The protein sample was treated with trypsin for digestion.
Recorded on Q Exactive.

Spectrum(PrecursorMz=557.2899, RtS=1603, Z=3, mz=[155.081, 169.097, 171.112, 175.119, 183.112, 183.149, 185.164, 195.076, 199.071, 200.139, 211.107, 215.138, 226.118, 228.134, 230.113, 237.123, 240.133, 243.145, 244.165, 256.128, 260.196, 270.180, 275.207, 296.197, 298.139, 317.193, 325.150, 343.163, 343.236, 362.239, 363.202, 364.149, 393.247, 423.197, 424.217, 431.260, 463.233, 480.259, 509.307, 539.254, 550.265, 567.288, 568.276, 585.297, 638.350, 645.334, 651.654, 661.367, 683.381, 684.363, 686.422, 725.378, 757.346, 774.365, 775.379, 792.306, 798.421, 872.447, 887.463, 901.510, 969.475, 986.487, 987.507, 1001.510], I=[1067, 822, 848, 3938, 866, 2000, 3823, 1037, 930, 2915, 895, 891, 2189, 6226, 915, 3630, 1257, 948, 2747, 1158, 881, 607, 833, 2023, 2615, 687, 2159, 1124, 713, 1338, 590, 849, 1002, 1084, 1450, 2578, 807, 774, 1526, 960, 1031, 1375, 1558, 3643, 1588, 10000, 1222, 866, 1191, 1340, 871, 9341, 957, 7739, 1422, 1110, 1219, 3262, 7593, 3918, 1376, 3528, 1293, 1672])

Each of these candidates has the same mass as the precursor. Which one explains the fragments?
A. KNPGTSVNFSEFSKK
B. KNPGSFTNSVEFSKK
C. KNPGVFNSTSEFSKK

Option A. Looking at matched b and y ions, we get 10 for A, 5 for B and 6 for C.

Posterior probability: 99%
Matched peaks: 725.378 (y6+), 585.297 (b6+), 986.487 (y8+), 872.447 (y7+), 226.118 (b2-NH3+), 638.350 (y5+), 568.276 (b6-NH3+), 509.307 (y4+), 969.475 (y8-NH3+), 567.288 (b6-H2O+), 684.363 (b7+), 362.239 (y3+), 256.128 (int PGT), 343.163 (int PGTS), 243.145 (b2+), 364.149 (int FSE), 275.207 (y2+), 480.259 (b5-H2O+), 363.202 (int FSK)